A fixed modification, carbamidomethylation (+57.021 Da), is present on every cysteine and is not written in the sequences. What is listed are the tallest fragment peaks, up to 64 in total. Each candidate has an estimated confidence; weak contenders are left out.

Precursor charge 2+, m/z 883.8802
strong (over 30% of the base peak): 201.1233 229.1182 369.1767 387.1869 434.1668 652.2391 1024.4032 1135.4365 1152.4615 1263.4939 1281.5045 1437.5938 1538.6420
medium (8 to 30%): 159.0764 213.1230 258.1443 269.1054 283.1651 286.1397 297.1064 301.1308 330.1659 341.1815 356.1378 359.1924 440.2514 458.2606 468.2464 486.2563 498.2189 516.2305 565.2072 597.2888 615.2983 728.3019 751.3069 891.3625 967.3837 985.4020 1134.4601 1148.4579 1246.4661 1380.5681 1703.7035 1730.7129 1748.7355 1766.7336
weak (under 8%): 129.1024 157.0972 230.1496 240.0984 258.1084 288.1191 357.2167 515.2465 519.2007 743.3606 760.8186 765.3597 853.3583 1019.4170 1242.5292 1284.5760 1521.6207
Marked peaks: y2 +YD 297.1064, y3 +H 434.1668, y4 +M 565.2072, y5 +S 652.2391, y6 +V 751.3069, y8 +DT 967.3837, y9 +G 1024.4032, y10 +Q 1152.4615, y11 +E 1281.5045, y12 +V 1380.5681, y13 +G 1437.5938, y14 +T 1538.6420, b2 +VE 229.1182, b3 +T 330.1659, b4 +G 387.1869, b5 +V 486.2563, b6 +E 615.2983, b7 +Q 743.3606, y10-18 1134.4601, y10-17 1135.4365, y11-18 1263.4939, y14-17 1521.6207, y14-18(2+) 760.8186, b4-18 369.1767, b5-18 468.2464, b6-18 597.2888, a2 201.1233, a4 359.1924, a5 458.2606, internal GV-28 129.1024, internal GV 157.0972, internal TG 159.0764, internal EQ-18 240.0984, internal EQ 258.1084, internal TGV 258.1443, internal MH 269.1054, internal GVE 286.1397, internal ETG 288.1191, internal HY 301.1308, internal SMH 356.1378, internal SMHY 519.2007
Peptide candidates:
1. VETGVEQGDTVSMHYD (prob. 0.99)
PTMs: none; Formula: C73H111N19O30S; Calculated monoisotopic mass: 1765.7465 Da; Error: -0.4 ppm; Bonds covered: 12 of 15; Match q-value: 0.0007; Precursor neutral mass: 1765.746 Da; Cleavage: one end was not made by the enzyme; Stretches of unproven order: V1-E2, D9-T10, Y15-D16

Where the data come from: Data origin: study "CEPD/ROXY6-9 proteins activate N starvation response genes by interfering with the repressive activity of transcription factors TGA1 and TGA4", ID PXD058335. Taxon: Arabidopsis thaliana. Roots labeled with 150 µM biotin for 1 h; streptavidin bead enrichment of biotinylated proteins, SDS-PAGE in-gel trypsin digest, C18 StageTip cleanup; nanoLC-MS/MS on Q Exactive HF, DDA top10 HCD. Recorded for this sample: strain: Col-0; material: root; treatment: biotin 150 µM, 1 h; extract: streptavidin pull-down of biotinylated proteins. Digest: trypsin. Instrument for these spectra: Q Exactive HF. Processing: isotope clusters collapsed and converted to charge 1; other peaks left as measured.